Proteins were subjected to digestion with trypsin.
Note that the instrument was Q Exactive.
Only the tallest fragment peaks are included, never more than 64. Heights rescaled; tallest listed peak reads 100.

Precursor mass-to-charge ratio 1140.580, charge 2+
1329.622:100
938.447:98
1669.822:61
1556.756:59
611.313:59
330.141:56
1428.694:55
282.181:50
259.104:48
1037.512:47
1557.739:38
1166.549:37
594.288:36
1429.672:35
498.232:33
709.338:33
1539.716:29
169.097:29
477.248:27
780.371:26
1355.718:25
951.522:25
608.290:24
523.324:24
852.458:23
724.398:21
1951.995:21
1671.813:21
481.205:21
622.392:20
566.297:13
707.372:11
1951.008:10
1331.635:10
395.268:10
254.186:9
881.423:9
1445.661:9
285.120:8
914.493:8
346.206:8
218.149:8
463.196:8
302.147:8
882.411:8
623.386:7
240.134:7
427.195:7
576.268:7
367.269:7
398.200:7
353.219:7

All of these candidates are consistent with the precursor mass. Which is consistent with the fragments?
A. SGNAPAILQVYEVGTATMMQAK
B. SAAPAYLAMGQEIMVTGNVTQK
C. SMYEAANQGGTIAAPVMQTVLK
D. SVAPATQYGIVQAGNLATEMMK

Answer A: SGNAPAILQVYEVGTATMMQAK. Matching the b and y ions to the spectrum gives 23 for A, 1 for B, 0 for C and 0 for D.

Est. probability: 99%
Ions assigned: 169.097 (AP internal), 218.149 (y2), 240.134 (APA internal), 259.104 (b3), 282.181 (PAI internal), 302.147 (a4), 330.141 (b4), 346.206 (y3), 353.219 (APAI internal), 395.268 (PAIL internal), 427.195 (b5), 477.248 (y4), 481.205 (b6-NH3), 498.232 (b6), 523.324 (PAILQ internal), 594.288 (b7-NH3), 608.290 (y5), 611.313 (b7), 622.392 (PAILQV internal), 707.372 (b8-NH3), 709.338 (y6), 724.398 (b8), 780.371 (y7), 852.458 (b9), 881.423 (y8), 938.447 (y9), 951.522 (b10), 1037.512 (y10), 1166.549 (y11), 1329.622 (y12), 1428.694 (y13), 1539.716 (y14-NH3), 1556.756 (y14), 1669.822 (y15), 1951.008 (y18)